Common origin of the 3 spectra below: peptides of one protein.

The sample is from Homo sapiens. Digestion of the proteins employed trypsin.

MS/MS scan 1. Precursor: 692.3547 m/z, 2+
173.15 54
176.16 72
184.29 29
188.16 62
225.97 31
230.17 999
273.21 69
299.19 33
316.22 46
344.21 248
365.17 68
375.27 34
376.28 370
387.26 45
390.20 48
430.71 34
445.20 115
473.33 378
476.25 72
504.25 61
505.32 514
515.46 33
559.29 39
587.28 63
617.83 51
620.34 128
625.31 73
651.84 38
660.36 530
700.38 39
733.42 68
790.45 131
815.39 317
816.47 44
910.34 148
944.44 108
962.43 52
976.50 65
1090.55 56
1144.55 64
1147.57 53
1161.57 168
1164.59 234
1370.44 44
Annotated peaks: 376.28 (y1) | 505.32 (y2) | 620.34 (y3) | 733.42 (y4) | 344.21 (b1) | 504.25 (b2) | 816.47 (y5-CH4SO) | 976.50 (y6-CH4SO) | 587.28 (b3-CH4SO) | 815.39 (b5-CH4SO) | 316.22 (a1) | 476.25 (a2) | 660.36 (prec-CH4SO^2) | 230.17 (cleaved tag)
Peptide candidates:
1. (+229.16)-NC(+57.02)M(+15.99)LDEK(+229.16)	99%

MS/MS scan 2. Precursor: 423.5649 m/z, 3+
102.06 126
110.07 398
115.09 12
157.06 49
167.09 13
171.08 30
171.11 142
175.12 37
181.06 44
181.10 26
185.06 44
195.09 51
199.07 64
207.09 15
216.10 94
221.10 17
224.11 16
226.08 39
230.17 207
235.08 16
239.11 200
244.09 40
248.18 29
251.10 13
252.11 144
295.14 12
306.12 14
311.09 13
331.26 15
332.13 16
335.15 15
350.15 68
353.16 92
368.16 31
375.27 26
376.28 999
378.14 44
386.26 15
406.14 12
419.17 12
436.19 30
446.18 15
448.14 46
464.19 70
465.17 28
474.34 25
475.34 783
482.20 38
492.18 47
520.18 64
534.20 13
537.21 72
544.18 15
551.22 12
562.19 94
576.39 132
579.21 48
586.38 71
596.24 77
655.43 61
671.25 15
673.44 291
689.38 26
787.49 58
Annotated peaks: 376.28 (y1) | 475.34 (y2) | 576.39 (y3) | 673.44 (y4) | 787.49 (y5) | 244.09 (b2) | 482.20 (b4) | 596.24 (b5) | 655.43 (y4-H2O) | 226.08 (b2-H2O) | 464.19 (b4-H2O) | 465.17 (b4-NH3) | 579.21 (b5-NH3) | 216.10 (a2) | 221.10 (int TH-H2O) | 224.11 (int HN-CO) | 239.11 (int TH) | 252.11 (int HN) | 335.15 (int THN-H2O) | 350.15 (int ETH-H2O) | 353.16 (int THN) | 368.16 (int ETH) | 102.06 (E immonium) | 110.07 (H immonium) | 230.17 (cleaved tag)
Peptide candidates:
1. NETHNPTVK(+229.16)	99%

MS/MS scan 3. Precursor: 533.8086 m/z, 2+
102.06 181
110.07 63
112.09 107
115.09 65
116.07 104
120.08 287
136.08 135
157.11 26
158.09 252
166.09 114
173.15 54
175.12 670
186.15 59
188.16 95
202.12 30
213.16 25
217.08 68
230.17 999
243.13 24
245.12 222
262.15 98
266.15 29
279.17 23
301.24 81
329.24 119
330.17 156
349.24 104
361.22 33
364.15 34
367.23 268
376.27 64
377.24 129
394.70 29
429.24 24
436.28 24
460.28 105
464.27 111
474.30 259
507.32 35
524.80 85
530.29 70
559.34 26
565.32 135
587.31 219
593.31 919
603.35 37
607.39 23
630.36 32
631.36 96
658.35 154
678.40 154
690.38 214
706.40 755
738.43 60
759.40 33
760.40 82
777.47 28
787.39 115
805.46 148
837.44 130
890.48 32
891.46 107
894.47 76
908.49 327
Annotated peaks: 175.12 (y1) | 262.15 (y2) | 361.22 (y3) | 474.30 (y4) | 603.35 (y5) | 690.38 (y6) | 377.24 (b1) | 464.27 (b2) | 593.31 (b3) | 706.40 (b4) | 805.46 (b5) | 157.11 (y1-H2O) | 158.09 (y1-NH3) | 245.12 (y2-NH3) | 349.24 (a1) | 436.28 (a2) | 565.32 (a3) | 678.40 (a4) | 777.47 (a5) | 524.80 (prec-H2O^2) | 213.16 (int LV) | 217.08 (int SE) | 243.13 (int EL) | 330.17 (int SEL) | 429.24 (int SELV) | 102.06 (E immonium) | 112.09 (R-NH3 immonium) | 120.08 (F immonium) | 230.17 (cleaved tag)
Peptide candidates:
1. (+229.16)-FSELVSR	99%

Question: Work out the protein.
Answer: Hepatocyte growth factor receptor (MET, P08581).

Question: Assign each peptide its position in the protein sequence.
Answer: NETHNPTVK (1171-1179), NCMLDEK (1209-1215), FSELVSR (1330-1336).

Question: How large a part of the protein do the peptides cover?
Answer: Residue count: 23 covered of 1390 total (2%).